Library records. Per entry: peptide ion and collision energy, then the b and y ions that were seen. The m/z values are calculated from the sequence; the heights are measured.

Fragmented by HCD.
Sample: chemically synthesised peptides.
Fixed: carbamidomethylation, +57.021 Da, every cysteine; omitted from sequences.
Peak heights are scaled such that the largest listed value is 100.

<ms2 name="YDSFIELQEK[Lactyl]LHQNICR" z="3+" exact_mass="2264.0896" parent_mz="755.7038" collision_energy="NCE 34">
<peakList>
  <peak mz="175.12" intensity="28" ion="y1+"/>
  <peak mz="279.10" intensity="40" ion="b2+"/>
  <peak mz="366.13" intensity="18" ion="b3+"/>
  <peak mz="513.20" intensity="3" ion="b4+"/>
  <peak mz="755.32" intensity="100" ion="b6+"/>
  <peak mz="1140.59" intensity="2" ion="y8+"/>
</peakList>
</ms2>

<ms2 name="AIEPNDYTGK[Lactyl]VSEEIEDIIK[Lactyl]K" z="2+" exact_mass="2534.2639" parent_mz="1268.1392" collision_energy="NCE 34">
<peakList>
  <peak mz="147.11" intensity="22" ion="y1+"/>
  <peak mz="185.13" intensity="34" ion="b2+"/>
  <peak mz="347.23" intensity="100" ion="y2+"/>
  <peak mz="411.22" intensity="13" ion="b4+"/>
  <peak mz="460.31" intensity="54" ion="y3+"/>
  <peak mz="573.40" intensity="21" ion="y4+"/>
  <peak mz="688.42" intensity="22" ion="y5+"/>
  <peak mz="803.36" intensity="10" ion="b7+"/>
  <peak mz="803.37" intensity="10" ion="b14++"/>
  <peak mz="817.47" intensity="25" ion="y6+"/>
  <peak mz="904.40" intensity="8" ion="b8+"/>
  <peak mz="930.55" intensity="11" ion="y7+"/>
  <peak mz="1059.59" intensity="11" ion="y8+"/>
  <peak mz="1111.56" intensity="10" ion="y18++"/>
  <peak mz="1161.54" intensity="9" ion="b10+"/>
  <peak mz="1188.64" intensity="10" ion="y9+"/>
  <peak mz="1260.61" intensity="30" ion="b11+"/>
  <peak mz="1275.67" intensity="64" ion="y10+"/>
  <peak mz="1374.74" intensity="44" ion="y11+"/>
  <peak mz="1631.87" intensity="33" ion="y13+"/>
  <peak mz="1732.92" intensity="26" ion="y14+"/>
</peakList>
</ms2>

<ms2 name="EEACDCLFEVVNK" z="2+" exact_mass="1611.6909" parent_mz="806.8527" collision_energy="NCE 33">
<peakList>
  <peak mz="147.11" intensity="46" ion="y1+"/>
  <peak mz="259.09" intensity="48" ion="b2+"/>
  <peak mz="261.16" intensity="100" ion="y2+"/>
  <peak mz="360.22" intensity="77" ion="y3+"/>
  <peak mz="459.29" intensity="32" ion="y4+"/>
  <peak mz="588.34" intensity="47" ion="y5+"/>
  <peak mz="735.40" intensity="50" ion="y6+"/>
  <peak mz="848.49" intensity="16" ion="y7+"/>
  <peak mz="1008.52" intensity="38" ion="y8+"/>
  <peak mz="1123.55" intensity="55" ion="y9+"/>
  <peak mz="1283.58" intensity="17" ion="y10+"/>
  <peak mz="1354.61" intensity="29" ion="y11+"/>
</peakList>
</ms2>

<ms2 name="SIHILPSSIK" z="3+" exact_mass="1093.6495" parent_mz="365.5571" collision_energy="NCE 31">
<peakList>
  <peak mz="147.11" intensity="32" ion="y1+"/>
  <peak mz="169.59" intensity="1" ion="b3++"/>
  <peak mz="201.12" intensity="62" ion="b2+"/>
  <peak mz="260.20" intensity="19" ion="y2+"/>
  <peak mz="266.16" intensity="59" ion="y5++"/>
  <peak mz="282.68" intensity="4" ion="b5++"/>
  <peak mz="331.21" intensity="2" ion="b6++"/>
  <peak mz="338.18" intensity="100" ion="b3+"/>
  <peak mz="347.23" intensity="40" ion="y3+"/>
  <peak mz="434.26" intensity="58" ion="y4+"/>
  <peak mz="447.77" intensity="6" ion="y8++"/>
  <peak mz="451.27" intensity="70" ion="b4+"/>
  <peak mz="531.31" intensity="84" ion="y5+"/>
  <peak mz="564.35" intensity="26" ion="b5+"/>
  <peak mz="644.40" intensity="5" ion="y6+"/>
  <peak mz="757.48" intensity="5" ion="y7+"/>
</peakList>
</ms2>

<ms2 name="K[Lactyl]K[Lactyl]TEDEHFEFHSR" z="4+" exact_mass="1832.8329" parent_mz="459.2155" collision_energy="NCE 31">
<peakList>
  <peak mz="131.58" intensity="1" ion="y2++"/>
  <peak mz="175.12" intensity="100" ion="y1+"/>
  <peak mz="201.12" intensity="54" ion="b2++"/>
  <peak mz="262.15" intensity="30" ion="y2+"/>
  <peak mz="273.64" intensity="18" ion="y4++"/>
  <peak mz="316.17" intensity="6" ion="b4++"/>
  <peak mz="320.49" intensity="11" ion="y7+++"/>
  <peak mz="338.16" intensity="10" ion="y5++"/>
  <peak mz="363.50" intensity="4" ion="y8+++"/>
  <peak mz="399.21" intensity="22" ion="y3+"/>
  <peak mz="401.24" intensity="45" ion="b2+"/>
  <peak mz="411.70" intensity="23" ion="y6++"/>
  <peak mz="438.20" intensity="16" ion="b6++"/>
  <peak mz="478.54" intensity="1" ion="y11+++"/>
  <peak mz="479.22" intensity="2" ion="b10+++"/>
  <peak mz="480.23" intensity="12" ion="y7++"/>
  <peak mz="502.29" intensity="20" ion="b3+"/>
  <peak mz="506.73" intensity="9" ion="b7++"/>
  <peak mz="544.75" intensity="1" ion="y8++"/>
  <peak mz="545.25" intensity="7" ion="y12+++"/>
  <peak mz="546.28" intensity="47" ion="y4+"/>
  <peak mz="580.27" intensity="1" ion="b8++"/>
  <peak mz="602.26" intensity="31" ion="y9++"/>
  <peak mz="631.33" intensity="18" ion="b4+"/>
  <peak mz="666.78" intensity="1" ion="y10++"/>
  <peak mz="717.31" intensity="5" ion="y11++"/>
  <peak mz="718.32" intensity="6" ion="b10++"/>
  <peak mz="746.36" intensity="16" ion="b5+"/>
  <peak mz="822.39" intensity="6" ion="y6+"/>
  <peak mz="875.40" intensity="5" ion="b6+"/>
  <peak mz="959.45" intensity="6" ion="y7+"/>
  <peak mz="1012.46" intensity="1" ion="b7+"/>
</peakList>
</ms2>

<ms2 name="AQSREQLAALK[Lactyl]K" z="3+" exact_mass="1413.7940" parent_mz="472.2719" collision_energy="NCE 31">
<peakList>
  <peak mz="147.11" intensity="74" ion="y1+"/>
  <peak mz="200.10" intensity="16" ion="b2+"/>
  <peak mz="222.12" intensity="11" ion="b4++"/>
  <peak mz="287.14" intensity="6" ion="b3+"/>
  <peak mz="347.23" intensity="21" ion="y2+"/>
  <peak mz="350.67" intensity="4" ion="b6++"/>
  <peak mz="442.73" intensity="9" ion="b8++"/>
  <peak mz="460.31" intensity="21" ion="y3+"/>
  <peak mz="531.35" intensity="34" ion="y4+"/>
  <peak mz="564.84" intensity="6" ion="y9++"/>
  <peak mz="602.39" intensity="52" ion="y5+"/>
  <peak mz="608.36" intensity="100" ion="y10++"/>
  <peak mz="672.39" intensity="14" ion="y11++"/>
  <peak mz="700.34" intensity="16" ion="b6+"/>
  <peak mz="715.47" intensity="5" ion="y6+"/>
  <peak mz="813.42" intensity="7" ion="b7+"/>
  <peak mz="843.53" intensity="2" ion="y7+"/>
</peakList>
</ms2>